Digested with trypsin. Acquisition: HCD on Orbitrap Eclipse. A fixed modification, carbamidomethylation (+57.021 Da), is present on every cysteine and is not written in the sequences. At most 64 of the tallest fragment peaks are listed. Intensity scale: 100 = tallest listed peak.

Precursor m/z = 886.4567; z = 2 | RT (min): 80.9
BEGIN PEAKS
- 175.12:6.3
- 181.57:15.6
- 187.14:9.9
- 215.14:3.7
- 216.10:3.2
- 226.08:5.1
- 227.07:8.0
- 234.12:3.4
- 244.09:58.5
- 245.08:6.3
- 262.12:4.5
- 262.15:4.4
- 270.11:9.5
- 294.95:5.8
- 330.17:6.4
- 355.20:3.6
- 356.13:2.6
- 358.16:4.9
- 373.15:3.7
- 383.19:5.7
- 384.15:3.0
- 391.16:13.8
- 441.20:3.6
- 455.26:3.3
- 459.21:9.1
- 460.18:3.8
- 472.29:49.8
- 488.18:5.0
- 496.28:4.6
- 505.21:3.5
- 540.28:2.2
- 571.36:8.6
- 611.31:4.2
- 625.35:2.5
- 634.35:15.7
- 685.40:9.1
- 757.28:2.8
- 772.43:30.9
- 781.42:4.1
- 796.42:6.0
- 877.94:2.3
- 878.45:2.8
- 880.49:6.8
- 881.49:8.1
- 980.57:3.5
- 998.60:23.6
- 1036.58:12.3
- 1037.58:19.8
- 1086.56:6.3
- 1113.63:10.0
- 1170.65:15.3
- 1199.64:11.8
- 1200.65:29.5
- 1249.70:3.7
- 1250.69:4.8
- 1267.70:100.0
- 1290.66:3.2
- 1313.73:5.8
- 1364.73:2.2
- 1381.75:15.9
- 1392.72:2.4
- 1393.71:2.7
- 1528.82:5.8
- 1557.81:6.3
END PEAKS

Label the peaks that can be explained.
m/z 175.12: y1+
m/z 216.10: a2+
m/z 226.08: b2-H2O+
m/z 227.07: b2-NH3+
m/z 234.12: internal FN-CO
m/z 244.09: b2+
m/z 262.12: internal FN
m/z 262.15: y2+
m/z 270.11: internal PGD
m/z 373.15: b3-H2O+
m/z 383.19: internal PGDL
m/z 384.15: internal NPGD
m/z 391.16: b3+
m/z 455.26: y4-NH3+
m/z 472.29: y4+
m/z 488.18: b4-NH3+
m/z 496.28: internal PGDLL
m/z 505.21: b4+
m/z 571.36: y5+
m/z 625.35: y12-H2O++
m/z 634.35: y12++
m/z 685.40: y6+
m/z 757.28: b7-NH3+
m/z 772.43: y7+
m/z 877.94: parent-NH3++
m/z 878.45: parent-NH3++ 13C
m/z 998.60: y9+
m/z 1113.63: y10+
m/z 1170.65: y11+
m/z 1249.70: y12-H2O+
m/z 1250.69: y12-NH3+
m/z 1267.70: y12+
m/z 1364.73: y13-NH3+
m/z 1381.75: y13+
m/z 1528.82: y14+

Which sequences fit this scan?
DQFNPGDLLSNVPLSR
Confidence: almost certain, 99%

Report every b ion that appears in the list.
b2, b3 and b4.

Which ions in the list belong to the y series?
y1, y2, y4, y5, y6, y7, y9, y10, y11, y12, y13 and y14.